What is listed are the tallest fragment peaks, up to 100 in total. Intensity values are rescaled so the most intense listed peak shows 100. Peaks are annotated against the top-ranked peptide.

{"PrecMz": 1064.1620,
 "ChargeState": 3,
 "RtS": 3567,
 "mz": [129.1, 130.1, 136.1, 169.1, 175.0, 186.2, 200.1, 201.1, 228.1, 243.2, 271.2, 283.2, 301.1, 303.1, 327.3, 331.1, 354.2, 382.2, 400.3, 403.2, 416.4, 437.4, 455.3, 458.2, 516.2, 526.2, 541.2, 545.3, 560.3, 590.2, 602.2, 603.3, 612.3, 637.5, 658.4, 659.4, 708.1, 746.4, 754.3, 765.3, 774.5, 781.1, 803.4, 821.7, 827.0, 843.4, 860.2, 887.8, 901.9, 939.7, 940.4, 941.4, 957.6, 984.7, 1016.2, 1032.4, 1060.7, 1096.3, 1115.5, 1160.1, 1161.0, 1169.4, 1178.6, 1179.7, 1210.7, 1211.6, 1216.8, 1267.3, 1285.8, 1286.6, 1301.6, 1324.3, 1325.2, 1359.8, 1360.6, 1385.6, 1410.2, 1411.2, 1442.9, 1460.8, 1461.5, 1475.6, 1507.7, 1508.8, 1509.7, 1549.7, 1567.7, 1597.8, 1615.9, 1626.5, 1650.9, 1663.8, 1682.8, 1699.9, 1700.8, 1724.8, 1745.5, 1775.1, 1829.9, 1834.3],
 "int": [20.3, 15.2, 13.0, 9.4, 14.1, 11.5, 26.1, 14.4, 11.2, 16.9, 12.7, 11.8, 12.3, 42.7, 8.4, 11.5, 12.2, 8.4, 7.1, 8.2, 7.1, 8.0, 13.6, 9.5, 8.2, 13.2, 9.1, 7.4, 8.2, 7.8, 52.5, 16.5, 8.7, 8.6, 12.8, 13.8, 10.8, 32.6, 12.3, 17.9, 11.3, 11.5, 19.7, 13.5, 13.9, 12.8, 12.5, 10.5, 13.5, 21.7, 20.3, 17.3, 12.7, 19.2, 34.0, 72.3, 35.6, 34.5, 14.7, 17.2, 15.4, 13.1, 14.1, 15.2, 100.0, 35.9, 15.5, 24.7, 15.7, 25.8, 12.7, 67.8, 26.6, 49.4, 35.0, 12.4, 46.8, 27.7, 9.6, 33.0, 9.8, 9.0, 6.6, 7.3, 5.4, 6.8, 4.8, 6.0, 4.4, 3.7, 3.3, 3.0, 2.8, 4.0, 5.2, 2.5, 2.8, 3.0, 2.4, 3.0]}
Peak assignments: 175.0 y1 +R; 303.1 y2 +Q; 803.4 y7; 1032.4 y9 +ND; 1461.5 y14; 939.7 y17++ +Q(+0.98)MR; 1060.7 y19++ +IE; 1096.3 y20++ +A; 1160.1 y21++ +Q; 1210.7 y22++ +T; 1267.3 y23++ +I; 1324.3 y24++ +N; 1359.8 y25++ +A; 1410.2 y26++ +T; 1460.8 y27++ +T; 200.1 b3 +AAG; 271.2 b4 +A; 658.4 b8; 1508.8 b30++; 400.3 y3-H2O; 354.2 b5-H2O; 455.3 b6-H2O; 526.2 b7-H2O; 754.3 b9-NH3; 243.2 a4
Possible sequences: {"AAGATTANITQAIEQ(+0.98)MRGGESVNDQGAEDQR": "95%"}
Elemental formula: C126H208N42O53S
Monoisotopic mass: 3189.4593 Da
Precursor mass error: +1.5 ppm
Matched intensity: 43%
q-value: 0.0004
Neutral mass: 3189.464 Da
Residues the ladder does not order: A1-G3, I13-E14, Q15-R17, G18-V22, N23-D24, Q25-D29

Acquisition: Digestion enzyme: trypsin. Tandem mass spectra were obtained on Orbitrap Fusion by means of HCD fragmentation. Fragment masses are of low resolution, good to about 0.5 m/z.